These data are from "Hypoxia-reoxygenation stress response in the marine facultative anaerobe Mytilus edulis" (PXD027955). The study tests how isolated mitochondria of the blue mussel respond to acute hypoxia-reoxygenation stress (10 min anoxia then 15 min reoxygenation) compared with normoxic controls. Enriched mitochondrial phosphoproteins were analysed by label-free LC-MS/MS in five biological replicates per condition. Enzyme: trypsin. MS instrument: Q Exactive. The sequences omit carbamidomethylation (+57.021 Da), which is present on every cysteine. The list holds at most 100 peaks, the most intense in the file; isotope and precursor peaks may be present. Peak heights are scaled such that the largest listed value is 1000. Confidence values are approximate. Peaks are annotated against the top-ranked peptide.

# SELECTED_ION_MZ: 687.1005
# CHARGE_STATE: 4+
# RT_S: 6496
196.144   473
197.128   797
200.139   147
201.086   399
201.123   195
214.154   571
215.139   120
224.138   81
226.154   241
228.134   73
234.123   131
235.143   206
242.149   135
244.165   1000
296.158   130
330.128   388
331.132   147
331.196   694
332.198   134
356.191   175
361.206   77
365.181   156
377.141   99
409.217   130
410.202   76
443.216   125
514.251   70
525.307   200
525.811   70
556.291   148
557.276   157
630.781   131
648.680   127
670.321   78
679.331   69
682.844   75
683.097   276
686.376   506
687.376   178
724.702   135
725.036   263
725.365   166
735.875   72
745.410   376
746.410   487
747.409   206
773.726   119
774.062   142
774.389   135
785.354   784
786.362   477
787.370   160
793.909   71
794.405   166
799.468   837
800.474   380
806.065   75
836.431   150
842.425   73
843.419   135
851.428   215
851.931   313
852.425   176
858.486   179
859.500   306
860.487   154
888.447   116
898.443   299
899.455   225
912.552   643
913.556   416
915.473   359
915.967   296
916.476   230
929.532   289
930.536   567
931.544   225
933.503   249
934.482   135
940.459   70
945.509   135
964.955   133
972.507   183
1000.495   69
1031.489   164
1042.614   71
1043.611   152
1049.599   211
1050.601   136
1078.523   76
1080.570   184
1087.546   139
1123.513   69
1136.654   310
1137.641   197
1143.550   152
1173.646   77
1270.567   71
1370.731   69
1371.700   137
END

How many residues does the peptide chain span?
25 amino acid residues.

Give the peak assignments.
244.165 y2, 799.468 y7, 785.354 b8-18, 331.196 y3, 912.552 y8, 214.154 a2, 786.362 b8-18 13C, 913.556 y8 13C, 800.474 y7 13C, 915.473 y16^2+, 851.931 y15^2+ 13C, 1136.654 y10, 898.443 b9-18, 725.036 y20^3+ 13C, 226.154 y2-18, 851.428 y15^2+, 1049.599 y9, 525.307 y9^2+, 201.123 IS internal, 852.425 y15^2+ 13C2, 356.191 LNQ internal, 725.365 y20^3+ 13C2, 787.370 b8-18 13C2, 557.276 b5-17, 556.291 b5-18, 200.139 LN-28 internal, 774.062 y21^3+ 13C, 1087.546 b20^2+, 1050.601 y9 13C, 724.702 y20^3+, 774.389 y21^3+ 13C2, 242.149 b2, 332.198 y3 13C, 964.955 b18-18^2+, 296.158 b3-17, 409.217 b4-18, 773.726 y21^3+, 224.138 b2-18, 670.321 b7-18, 1078.523 b20-18^2+, 410.202 b4-17, 682.844 prec-17^4+, 228.134 LN internal, 842.425 y15-18^2+, 793.909 y14^2+, 525.811 y9^2+ 13C, 679.331 b13-18^2+, 1370.731 y12

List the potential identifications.
QIANFGGDIKDSEAYSHLLNQISPK - 0.99
Probable co-eluting peptide: AEEIALGDIVDVK, charge 2, m/z 686.37; its peaks: 201.086 b2, 330.128 b3, 361.206 y3, 443.216 b4, 514.251 b5, 745.410 y7, 929.532 y9, 1042.614 y10